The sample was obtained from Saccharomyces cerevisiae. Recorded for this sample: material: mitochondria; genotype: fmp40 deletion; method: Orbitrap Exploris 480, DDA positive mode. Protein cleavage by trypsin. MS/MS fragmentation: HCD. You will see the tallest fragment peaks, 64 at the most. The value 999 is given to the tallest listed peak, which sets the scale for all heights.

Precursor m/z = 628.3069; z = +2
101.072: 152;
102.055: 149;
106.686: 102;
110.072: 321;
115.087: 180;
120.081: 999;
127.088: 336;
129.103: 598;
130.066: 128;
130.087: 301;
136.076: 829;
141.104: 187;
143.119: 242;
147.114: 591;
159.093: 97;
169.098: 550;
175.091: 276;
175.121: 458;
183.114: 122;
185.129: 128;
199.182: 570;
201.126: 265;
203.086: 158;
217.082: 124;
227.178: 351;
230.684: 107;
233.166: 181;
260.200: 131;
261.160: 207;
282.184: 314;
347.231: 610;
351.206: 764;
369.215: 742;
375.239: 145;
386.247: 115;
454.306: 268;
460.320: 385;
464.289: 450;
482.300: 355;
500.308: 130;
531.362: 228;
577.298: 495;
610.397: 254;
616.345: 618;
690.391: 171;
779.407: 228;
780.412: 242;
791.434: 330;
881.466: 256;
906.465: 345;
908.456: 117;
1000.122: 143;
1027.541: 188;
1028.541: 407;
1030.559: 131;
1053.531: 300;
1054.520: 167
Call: AMFDTISDSIR, probability 99%
Mods: none
Molecular formula: C53H86N14O19S
Calculated monoisotopic mass: 1254.5914 Da
Error: +6.2 ppm
Bonds covered: 7 of 10
Protein's organism: Saccharomyces cerevisiae
Peak annotations:
- 120.081: imm. F
- 175.091: a2
- 175.121: y1
- 203.086: b2
- 375.239: y3
- 577.298: y5
- 690.391: y6
- 791.434: y7
- 906.465: y8
- 1053.531: y9